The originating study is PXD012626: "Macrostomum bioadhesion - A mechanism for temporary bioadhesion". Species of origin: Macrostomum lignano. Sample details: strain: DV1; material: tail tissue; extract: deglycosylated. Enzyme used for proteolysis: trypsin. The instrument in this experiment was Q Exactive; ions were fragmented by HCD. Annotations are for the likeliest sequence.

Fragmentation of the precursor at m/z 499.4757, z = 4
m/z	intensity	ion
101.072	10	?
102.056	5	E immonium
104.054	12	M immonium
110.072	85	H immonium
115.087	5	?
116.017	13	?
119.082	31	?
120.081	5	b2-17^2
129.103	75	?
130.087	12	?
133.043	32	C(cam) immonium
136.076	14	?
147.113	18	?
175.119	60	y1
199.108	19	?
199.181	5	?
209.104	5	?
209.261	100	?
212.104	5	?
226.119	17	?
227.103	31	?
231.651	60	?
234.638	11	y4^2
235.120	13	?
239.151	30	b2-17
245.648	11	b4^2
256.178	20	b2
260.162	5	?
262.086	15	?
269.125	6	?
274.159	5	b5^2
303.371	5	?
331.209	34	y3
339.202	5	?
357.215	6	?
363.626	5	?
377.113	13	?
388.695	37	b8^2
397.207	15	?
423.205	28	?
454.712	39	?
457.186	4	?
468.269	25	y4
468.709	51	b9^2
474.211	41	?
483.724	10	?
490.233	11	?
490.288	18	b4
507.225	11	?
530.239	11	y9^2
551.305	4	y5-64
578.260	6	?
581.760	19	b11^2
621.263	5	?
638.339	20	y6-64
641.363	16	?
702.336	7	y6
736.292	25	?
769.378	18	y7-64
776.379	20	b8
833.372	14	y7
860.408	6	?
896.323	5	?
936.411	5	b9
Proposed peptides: {"VRPHGGGDC[+57.0215]PEMSM[+15.9949]HGVR": 0.95}
Molecular formula: C79H127N29O26S3
Calculated mass: 1993.8669 Da
Error: +3.4 ppm
Backbone bonds with an ion: 10 of 17
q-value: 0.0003
Precursor neutral mass: 1993.874 Da